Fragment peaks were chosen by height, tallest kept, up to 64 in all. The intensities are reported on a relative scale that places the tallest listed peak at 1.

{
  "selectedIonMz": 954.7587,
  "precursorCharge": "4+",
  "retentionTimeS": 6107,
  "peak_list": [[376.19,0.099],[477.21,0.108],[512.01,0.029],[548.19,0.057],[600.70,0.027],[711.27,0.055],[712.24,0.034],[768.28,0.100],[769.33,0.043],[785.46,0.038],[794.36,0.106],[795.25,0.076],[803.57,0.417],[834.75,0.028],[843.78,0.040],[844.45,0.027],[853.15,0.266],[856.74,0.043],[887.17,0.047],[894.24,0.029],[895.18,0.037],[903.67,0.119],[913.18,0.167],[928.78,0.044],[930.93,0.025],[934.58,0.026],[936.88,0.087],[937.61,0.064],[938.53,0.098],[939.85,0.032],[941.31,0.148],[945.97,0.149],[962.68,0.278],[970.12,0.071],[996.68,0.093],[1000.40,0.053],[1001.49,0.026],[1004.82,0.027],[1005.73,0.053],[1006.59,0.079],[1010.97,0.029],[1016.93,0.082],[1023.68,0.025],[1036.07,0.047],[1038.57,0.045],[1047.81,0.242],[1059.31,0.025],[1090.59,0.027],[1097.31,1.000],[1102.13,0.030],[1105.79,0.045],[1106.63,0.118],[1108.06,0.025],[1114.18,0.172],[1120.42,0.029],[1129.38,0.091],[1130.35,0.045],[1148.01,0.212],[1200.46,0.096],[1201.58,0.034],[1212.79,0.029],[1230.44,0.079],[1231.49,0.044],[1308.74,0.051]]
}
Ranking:
#1 (tmt)-C(cam)GQQLAIEAPVEADLVSTVPESATPAALGYATK(tmt) (prob. 90%)
Modifications: a TMT 6/10/11-plex tag on the N-terminus, carbamidomethylation on C1 and a TMT 6/10/11-plex tag on K33 | Molecular formula: C162[13C]8H277N39[15N]2O55S | Mass error: -0.3 ppm | Explained intensity: 51% | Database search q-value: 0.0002 | Source protein: Amidophosphoribosyltransferase (Ppat, Q8CIH9) | Protein's organism: Mus musculus
Peaks accounted for: y1+ = 376.19; y2+ = 477.21; y3+ = 548.19; y4+ = 711.27; y5+ = 768.28; y5+ M+1 = 769.33; y14++ = 803.57; y15++ = 853.15; y16++ = 903.67; b16++ = 962.68; y18++ = 996.68; b7+ = 1000.40; b7+ M+1 = 1001.49; b19-H2O++ = 1097.31; y9+ = 1120.42; b8+ = 1129.38; b8+ M+1 = 1130.35; b9+ = 1200.46; y24++ = 1308.74

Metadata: The sample derives from Mus musculus. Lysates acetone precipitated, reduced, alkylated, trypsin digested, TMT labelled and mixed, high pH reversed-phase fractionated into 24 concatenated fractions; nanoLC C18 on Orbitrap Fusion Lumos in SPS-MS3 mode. The enzyme used for digestion was trypsin. Which fragmentation method? CID. MS2 resolution: low (0.5 m/z tolerance).